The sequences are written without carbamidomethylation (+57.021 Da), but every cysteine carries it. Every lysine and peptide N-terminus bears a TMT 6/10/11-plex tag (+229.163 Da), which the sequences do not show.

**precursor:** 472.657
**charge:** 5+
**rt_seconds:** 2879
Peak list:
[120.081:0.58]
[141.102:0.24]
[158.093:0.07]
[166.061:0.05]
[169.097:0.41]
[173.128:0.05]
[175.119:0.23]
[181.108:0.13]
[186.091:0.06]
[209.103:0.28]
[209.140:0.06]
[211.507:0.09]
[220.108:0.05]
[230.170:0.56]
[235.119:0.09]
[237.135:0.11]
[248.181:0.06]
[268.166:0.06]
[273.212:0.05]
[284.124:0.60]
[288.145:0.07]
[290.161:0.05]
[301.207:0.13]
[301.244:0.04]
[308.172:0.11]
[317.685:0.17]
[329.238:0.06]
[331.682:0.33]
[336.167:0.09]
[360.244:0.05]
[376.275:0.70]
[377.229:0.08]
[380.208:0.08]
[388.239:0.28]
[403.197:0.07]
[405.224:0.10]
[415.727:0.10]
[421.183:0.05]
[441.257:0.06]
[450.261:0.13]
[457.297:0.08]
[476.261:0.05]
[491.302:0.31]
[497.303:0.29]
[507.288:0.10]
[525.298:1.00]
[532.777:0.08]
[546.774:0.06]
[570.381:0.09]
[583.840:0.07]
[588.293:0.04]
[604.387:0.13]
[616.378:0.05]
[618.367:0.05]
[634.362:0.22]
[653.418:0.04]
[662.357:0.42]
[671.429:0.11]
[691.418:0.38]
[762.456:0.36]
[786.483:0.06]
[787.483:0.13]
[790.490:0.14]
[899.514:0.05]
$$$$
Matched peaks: y(1) 376.275; y(2) 491.302; y(3) 604.387; y(4) 691.418; y(5) 762.456; y(6) 899.514; y(6)^2 450.261; y(9)^2 583.840; y(10)^2 634.362; b(1) 301.207; b(2) 388.239; b(3) 525.298; b(4) 662.357; b(4)^2 331.682; b(5)^2 380.208; b(6)^2 415.727; b(8)^2 546.774; y(6)-H2O^2 441.257; b(3)-H2O 507.288; b(9)-H2O^2 588.293; a(1) 273.212; a(2) 360.244; a(3) 497.303; PA-CO internal 141.102; PA internal 169.097; HA-CO internal 181.108; HA internal 209.103; VH-CO internal 209.140; HP internal 235.119; VH internal 237.135; PAV internal 268.166; PAD internal 284.124; AVH internal 308.172; PAVH internal 405.224; HPAD internal 421.183; PAVHA internal 476.261; imm(F) 120.081; intact tag 230.170
Top hit: ASHHPADFTPAVHASLDK [99%]
Formula: C100[13C]8H165N27[15N]2O30 | Backbone bonds with an ion: 14 of 17 | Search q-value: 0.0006 | Observed mass: 2358.249 Da | Order not shown by the fragments: D7-F8, P10-V12

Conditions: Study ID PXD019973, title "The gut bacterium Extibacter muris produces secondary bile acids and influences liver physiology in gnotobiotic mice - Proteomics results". The sample was prepared from Mus musculus. The sample: material: liver. The proteins had been digested by trypsin. The measurements were made on Q Exactive HF.